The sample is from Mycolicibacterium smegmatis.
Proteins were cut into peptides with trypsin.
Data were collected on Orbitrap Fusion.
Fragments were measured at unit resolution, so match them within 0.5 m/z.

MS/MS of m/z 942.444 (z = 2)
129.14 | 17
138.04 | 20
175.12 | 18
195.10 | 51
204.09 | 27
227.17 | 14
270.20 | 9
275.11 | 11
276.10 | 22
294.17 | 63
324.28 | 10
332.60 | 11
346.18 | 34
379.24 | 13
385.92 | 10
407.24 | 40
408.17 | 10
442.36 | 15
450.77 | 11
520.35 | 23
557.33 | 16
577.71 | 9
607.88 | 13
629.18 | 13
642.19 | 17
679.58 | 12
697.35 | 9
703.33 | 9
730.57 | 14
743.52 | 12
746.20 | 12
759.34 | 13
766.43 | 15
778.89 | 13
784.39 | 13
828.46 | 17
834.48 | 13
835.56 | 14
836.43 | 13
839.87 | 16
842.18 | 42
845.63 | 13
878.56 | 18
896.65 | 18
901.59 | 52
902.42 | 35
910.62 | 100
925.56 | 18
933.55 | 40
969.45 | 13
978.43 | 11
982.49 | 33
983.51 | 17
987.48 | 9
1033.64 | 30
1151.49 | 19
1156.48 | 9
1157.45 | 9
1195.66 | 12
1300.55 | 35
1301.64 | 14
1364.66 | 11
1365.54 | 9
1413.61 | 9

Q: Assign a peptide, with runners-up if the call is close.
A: HGVILGSGGFEHNEQM[Oxidation]R [99%]

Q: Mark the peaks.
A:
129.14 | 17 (none)
138.04 | 20 (none)
175.12 | 18 (y1)
195.10 | 51 (b2)
204.09 | 27 (none)
227.17 | 14 (none)
270.20 | 9 (none)
275.11 | 11 (none)
276.10 | 22 (b3-H2O)
294.17 | 63 (b3)
324.28 | 10 (none)
332.60 | 11 (none)
346.18 | 34 (none)
379.24 | 13 (a4)
385.92 | 10 (none)
407.24 | 40 (b4)
408.17 | 10 (b4 isotope)
442.36 | 15 (none)
450.77 | 11 (none)
520.35 | 23 (b5)
557.33 | 16 (none)
577.71 | 9 (none)
607.88 | 13 (none)
629.18 | 13 (none)
642.19 | 17 (none)
679.58 | 12 (none)
697.35 | 9 (none)
703.33 | 9 (b8-H2O)
730.57 | 14 (none)
743.52 | 12 (none)
746.20 | 12 (none)
759.34 | 13 (none)
766.43 | 15 (none)
778.89 | 13 (none)
784.39 | 13 (none)
828.46 | 17 (none)
834.48 | 13 (none)
835.56 | 14 (none)
836.43 | 13 (none)
839.87 | 16 (none)
842.18 | 42 (none)
845.63 | 13 (y15^2+)
878.56 | 18 (none)
896.65 | 18 (none)
901.59 | 52 (none)
902.42 | 35 (none)
910.62 | 100 (none)
925.56 | 18 (b10)
933.55 | 40 (prec-H2O^2+)
969.45 | 13 (none)
978.43 | 11 (none)
982.49 | 33 (none)
983.51 | 17 (none)
987.48 | 9 (none)
1033.64 | 30 (none)
1151.49 | 19 (none)
1156.48 | 9 (none)
1157.45 | 9 (none)
1195.66 | 12 (none)
1300.55 | 35 (none)
1301.64 | 14 (none)
1364.66 | 11 (y12)
1365.54 | 9 (y12 isotope)
1413.61 | 9 (none)

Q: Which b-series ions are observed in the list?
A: b2, b3, b4, b5 and b10.